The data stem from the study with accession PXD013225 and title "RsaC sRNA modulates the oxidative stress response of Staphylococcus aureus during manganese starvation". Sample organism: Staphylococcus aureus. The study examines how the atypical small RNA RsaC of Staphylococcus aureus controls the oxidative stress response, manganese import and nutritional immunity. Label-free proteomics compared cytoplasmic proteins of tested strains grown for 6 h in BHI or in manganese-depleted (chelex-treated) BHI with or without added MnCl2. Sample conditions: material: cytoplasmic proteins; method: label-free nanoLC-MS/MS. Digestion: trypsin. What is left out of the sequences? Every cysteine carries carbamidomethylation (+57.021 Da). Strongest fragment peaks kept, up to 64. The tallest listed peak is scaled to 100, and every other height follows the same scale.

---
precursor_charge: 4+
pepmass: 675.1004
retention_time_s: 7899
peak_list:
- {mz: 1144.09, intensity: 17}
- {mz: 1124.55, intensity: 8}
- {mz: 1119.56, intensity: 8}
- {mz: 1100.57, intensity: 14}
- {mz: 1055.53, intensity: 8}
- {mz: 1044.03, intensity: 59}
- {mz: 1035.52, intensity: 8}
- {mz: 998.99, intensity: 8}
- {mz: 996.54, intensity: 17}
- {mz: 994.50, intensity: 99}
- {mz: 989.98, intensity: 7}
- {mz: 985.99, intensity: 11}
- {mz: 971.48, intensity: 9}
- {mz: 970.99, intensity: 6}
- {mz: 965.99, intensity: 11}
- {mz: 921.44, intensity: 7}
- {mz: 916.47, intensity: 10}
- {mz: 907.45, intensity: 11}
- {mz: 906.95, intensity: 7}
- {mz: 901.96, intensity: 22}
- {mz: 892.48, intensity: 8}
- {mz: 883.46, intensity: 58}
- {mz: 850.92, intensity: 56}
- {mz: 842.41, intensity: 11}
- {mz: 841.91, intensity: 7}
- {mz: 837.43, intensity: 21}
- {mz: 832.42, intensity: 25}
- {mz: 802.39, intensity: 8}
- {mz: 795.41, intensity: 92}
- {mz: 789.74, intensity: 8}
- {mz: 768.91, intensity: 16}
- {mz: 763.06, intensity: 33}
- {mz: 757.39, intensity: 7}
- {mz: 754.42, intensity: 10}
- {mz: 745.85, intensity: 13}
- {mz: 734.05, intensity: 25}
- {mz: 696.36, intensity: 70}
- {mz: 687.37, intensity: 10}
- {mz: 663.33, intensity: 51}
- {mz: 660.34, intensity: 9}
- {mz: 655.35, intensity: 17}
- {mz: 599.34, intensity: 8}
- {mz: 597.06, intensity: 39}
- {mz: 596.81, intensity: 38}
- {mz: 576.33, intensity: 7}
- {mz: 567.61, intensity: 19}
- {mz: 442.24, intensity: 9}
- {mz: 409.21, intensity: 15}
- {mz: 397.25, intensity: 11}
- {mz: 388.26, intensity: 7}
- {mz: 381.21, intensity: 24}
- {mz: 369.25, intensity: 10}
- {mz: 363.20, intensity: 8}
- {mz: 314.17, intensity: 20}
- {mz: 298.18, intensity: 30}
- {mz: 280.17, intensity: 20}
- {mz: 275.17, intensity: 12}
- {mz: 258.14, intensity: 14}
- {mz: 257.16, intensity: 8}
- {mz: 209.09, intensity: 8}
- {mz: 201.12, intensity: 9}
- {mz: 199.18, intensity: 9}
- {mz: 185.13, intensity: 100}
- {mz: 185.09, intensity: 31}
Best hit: ALEPSIVGQEHYEVARDVQSTLQK [very high, 99%]
Mods: none | Error: -1.7 ppm | Matched intensity: 67% | Bonds covered: 14 of 23 | Source protein: ATP synthase subunit beta (atpD, P63679) | Position in protein: 350-373 | Species: Staphylococcus aureus | Order not fixed by the main ion series: A1-L2, E13-Q19, S20-T21, Q23-K24
Peak annotations: {"b2": 185.13, "y17 2+": 994.50, "y21 3+": 795.41, "y18 3+": 696.36, "y18 2+": 1044.03, "y17 3+": 663.33, "y21 4+ iso1": 597.06, "y21 4+": 596.81, "y20 3+": 763.06, "int. PS": 185.09, "int. PSI": 298.18, "y19 3+": 734.05, "y15 2+": 901.96, "y14 2+": 837.43, "int. PSI-H2O": 280.17, "b3": 314.17, "y20 2+": 1144.09, "y13 2+": 768.91, "y19 2+": 1100.57, "y2-NH3": 258.14, "y2": 275.17, "y16 2+": 965.99, "int. PSIV": 397.25, "y17-NH3 2+": 985.99, "y12 2+": 687.37, "int. SI": 201.12, "y2-H2O": 257.16, "y18-NH3 2+": 1035.52, "y3": 388.26, "y5": 576.33}